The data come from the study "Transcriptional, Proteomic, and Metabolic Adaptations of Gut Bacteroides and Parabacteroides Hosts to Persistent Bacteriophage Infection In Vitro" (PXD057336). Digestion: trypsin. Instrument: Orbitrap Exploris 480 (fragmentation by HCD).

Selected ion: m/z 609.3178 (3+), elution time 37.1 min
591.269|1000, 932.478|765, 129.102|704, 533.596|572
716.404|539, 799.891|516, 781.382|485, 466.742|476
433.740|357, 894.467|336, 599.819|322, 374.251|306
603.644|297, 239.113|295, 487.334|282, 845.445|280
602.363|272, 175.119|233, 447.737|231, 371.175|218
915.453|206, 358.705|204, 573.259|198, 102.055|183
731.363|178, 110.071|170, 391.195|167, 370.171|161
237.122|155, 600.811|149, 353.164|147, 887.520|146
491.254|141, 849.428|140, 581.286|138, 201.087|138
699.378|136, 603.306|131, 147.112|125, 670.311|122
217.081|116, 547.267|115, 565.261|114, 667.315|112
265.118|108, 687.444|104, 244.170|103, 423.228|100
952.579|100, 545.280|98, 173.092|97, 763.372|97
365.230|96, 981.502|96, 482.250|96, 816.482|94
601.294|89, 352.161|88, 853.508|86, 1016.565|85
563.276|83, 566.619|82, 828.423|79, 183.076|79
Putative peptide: KVHEETGISENDIAKR (prob. 99%)
Formula: C76H128N24O28
Bonds covered: 11 of 15
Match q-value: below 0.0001
Neutral mass: 1824.932 Da
Order taken from the database: E4-G7, A14-K15
Ions assigned: 102.055 = Imm-E; 110.071 = Imm-H; 175.119 = y1; 217.081 = internal SE; 244.170 = y4++; 358.705 = y6++; 365.230 = b3; 374.251 = y3; 391.195 = b7++; 423.228 = y7++; 447.737 = b8++; 466.742 = y8++; 482.250 = b9-H2O++; 487.334 = y4; 491.254 = b9++; 533.596 = y14+++; 547.267 = b10-NH3++; 566.619 = y15+++; 602.363 = y5; 603.306 = p-H2O+++; 603.644 = p-NH3+++; 670.311 = b12++; 699.378 = y6-NH3; 716.404 = y6; 731.363 = y13++; 763.372 = b7-H2O; 781.382 = b7; 799.891 = y14++; 828.423 = y7-NH3; 845.445 = y7; 849.428 = y15++; 894.467 = b8; 915.453 = y8-NH3; 932.478 = y8; 981.502 = b9
Probably co-isolated: EAEAEAEVIKK/2 at m/z 608.82, with 147.112 = y1; 201.087 = b2; 687.444 = y6; 816.482 = y7; 887.520 = y8; 1016.565 = y9